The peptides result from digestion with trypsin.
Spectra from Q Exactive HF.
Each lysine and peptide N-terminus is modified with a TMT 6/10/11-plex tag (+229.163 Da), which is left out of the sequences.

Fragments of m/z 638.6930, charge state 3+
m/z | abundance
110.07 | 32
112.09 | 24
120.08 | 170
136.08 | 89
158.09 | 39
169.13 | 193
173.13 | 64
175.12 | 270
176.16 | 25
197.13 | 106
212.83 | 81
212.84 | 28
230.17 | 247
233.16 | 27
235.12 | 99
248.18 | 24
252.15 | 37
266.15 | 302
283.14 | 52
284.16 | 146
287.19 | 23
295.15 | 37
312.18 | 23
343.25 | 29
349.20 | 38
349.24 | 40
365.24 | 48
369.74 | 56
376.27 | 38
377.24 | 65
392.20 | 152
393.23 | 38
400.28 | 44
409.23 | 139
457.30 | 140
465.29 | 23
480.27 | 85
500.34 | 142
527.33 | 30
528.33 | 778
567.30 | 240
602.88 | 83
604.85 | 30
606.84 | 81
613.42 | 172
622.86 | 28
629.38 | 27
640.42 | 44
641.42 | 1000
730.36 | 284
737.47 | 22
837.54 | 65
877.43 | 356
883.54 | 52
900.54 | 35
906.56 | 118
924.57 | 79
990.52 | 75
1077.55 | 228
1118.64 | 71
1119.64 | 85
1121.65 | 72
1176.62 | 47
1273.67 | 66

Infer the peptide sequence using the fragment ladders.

The uncharged mass of the precursor at m/z 638.6930 (3+) is 1913.057 Da.

y series, read from the C-terminus, beginning at water plus a proton (19.018):
y1 175.12: +156.10 = R
y2 312.18: +137.06 = H
y3 409.23: +97.05 = P
y4 480.27: +71.04 = A
y5 567.30: +87.03 = S
y6 730.36: +163.06 = Y
y7 877.43: +147.07 = F
y8 990.52: +113.09 = L/I
y9 1077.55: +87.03 = S
y10 1176.62: +99.07 = V
y11 1273.67: +97.05 = P
Step from the final y ion to the whole peptide (MH+): 640.39 = a gap of unknown composition

b-ion ladder, read starting at the N-terminus, from a single proton (1.007):
b1 287.19: +286.18 = G with the terminal +229.16
b2 400.28: +113.09 = L/I
b3 457.30: +57.02 = G
b4 528.33: +71.03 = A
b5 641.42: +113.09 = L/I
b7 837.54: +196.12 = tentatively P + V, order unknown
b8 924.57: +87.03 = S

The matched sequence, GLGAIPVSIFYSAPHR, has a theoretical mass of 1913.073 Da. The steps do not tell L from I, so the letters chosen there are not shown by the ladders.

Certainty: 0.99
Peak identities: imm. H = 110.07; imm. R-NH3 = 112.09; imm. F = 120.08; imm. Y = 136.08; y1-NH3 = 158.09; int. PV-CO = 169.13; y1 = 175.12; int. PV = 197.13; whole tag = 230.17; int. PH = 235.12; int. PVS-H2O = 266.15; int. PVS = 284.16; b1 = 287.19; y2-NH3 = 295.15; y2 = 312.18; y3-NH3 = 392.20; b2 = 400.28; y3 = 409.23; b3 = 457.30; y4 = 480.27; a4 = 500.34; b4 = 528.33; y5 = 567.30; a5 = 613.42; b5 = 641.42; y6 = 730.36; b7 = 837.54; y7 = 877.43; b8-H2O = 906.56; b8 = 924.57; y8 = 990.52; y9 = 1077.55; y10 = 1176.62; y11 = 1273.67